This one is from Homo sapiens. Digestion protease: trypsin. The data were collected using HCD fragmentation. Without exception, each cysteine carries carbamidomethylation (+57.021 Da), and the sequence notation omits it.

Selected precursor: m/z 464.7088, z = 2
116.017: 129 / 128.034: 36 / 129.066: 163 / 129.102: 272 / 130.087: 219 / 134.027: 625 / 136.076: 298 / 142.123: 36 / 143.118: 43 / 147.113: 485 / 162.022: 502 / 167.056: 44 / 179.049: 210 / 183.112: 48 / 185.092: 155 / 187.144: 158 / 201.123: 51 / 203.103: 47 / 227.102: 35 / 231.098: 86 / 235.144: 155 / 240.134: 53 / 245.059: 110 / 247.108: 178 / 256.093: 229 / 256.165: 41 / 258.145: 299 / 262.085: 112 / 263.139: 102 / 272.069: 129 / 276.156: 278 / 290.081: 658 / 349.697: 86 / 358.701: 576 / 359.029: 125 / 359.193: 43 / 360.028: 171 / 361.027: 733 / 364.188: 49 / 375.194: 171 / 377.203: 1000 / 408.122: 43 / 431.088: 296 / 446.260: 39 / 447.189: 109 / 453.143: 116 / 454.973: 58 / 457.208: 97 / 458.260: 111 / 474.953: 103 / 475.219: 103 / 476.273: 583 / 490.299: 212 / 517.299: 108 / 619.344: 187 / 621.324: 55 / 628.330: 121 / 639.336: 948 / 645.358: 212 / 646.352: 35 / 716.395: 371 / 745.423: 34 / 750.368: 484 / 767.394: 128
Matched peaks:
147.11 → y1
276.16 → y2
377.20 → y3
476.27 → y4
639.34 → y5
290.08 → b2
453.14 → b3
129.10 → y1-H2O
130.09 → y1-NH3
258.15 → y2-H2O
359.19 → y3-H2O
458.26 → y4-H2O
621.32 → y5-H2O
750.37 → y6-H2O
272.07 → b2-H2O
262.09 → a2
183.11 → internal VT-H2O
201.12 → internal VT
203.10 → internal TE-CO
231.10 → internal TE
235.14 → internal YV-CO
263.14 → internal YV
364.19 → internal YVT
136.08 → immonium Y
Proposed peptides:
#1 CQ[Deamidated]YVTEK (0.99)
Modified residues: deamidation on Q2
Error: +2.4 ppm
Intensity explained: 49%
Backbone bonds with an ion: 5 of 6
Stretches of unproven order: C1-Q2